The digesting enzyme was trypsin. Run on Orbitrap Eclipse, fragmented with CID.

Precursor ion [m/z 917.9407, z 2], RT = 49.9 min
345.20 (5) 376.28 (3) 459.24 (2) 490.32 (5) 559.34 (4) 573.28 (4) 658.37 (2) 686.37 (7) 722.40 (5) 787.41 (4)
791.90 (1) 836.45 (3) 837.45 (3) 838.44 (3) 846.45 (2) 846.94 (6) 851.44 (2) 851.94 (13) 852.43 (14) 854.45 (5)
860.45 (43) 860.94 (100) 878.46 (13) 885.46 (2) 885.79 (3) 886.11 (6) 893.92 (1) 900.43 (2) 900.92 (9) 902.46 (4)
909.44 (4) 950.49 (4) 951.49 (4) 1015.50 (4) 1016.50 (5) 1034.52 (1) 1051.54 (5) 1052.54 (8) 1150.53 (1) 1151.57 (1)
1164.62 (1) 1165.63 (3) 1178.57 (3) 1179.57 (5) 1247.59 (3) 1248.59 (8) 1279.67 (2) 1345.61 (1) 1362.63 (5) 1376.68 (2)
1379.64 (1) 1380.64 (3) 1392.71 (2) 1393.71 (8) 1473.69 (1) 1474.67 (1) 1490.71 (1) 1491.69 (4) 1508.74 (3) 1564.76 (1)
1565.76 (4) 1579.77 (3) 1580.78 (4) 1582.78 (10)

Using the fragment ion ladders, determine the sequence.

The precursor's neutral mass is 1833.867 Da, given m/z 917.9407 and charge 2+.

b ladder, read from the N-terminal end, beginning with a proton (1.007):
b1 345.20: +344.19 = D with the terminal +229.16
b2 459.24: +114.04 = N
b3 573.28: +114.04 = N
b4 686.37: +113.09 = L/I
b5 787.41: +101.04 = T
b7 1015.50: +228.09 = a gap that fits M + P, or N + N (order open)
b8 1178.57: +163.07 = Y
Subtracting water and the last b ion from MH+: 638.29 = a gap of unknown composition

What the steps support is [TMT6plex]-DNNLT[gap 228.09]Y[gap 638.29]; they leave the rest open. Read L as L or I.

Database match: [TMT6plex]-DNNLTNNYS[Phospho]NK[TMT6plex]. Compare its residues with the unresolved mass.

228.09: NN, 228.086 by calculation
638.29: S[Phospho]NK[TMT6plex], 638.299 by calculation
The peptide's calculated mass is 1833.866 Da.

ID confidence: 0.99
Peak assignments: 345.20: b1, 376.28: y1, 459.24: b2, 490.32: y2, 559.34: y3-H3PO4, 573.28: b3, 658.37: a4, 686.37: b4, 722.40: y4-H3PO4, 787.41: b5, 836.45: y5-H3PO4, 837.45: y5-H3PO4 M+1, 950.49: y6-H3PO4, 951.49: y6-H3PO4 M+1, 1015.50: b7, 1051.54: y7-H3PO4, 1164.62: y8-H3PO4, 1178.57: b8, 1247.59: b9-H3PO4, 1392.71: y10-H3PO4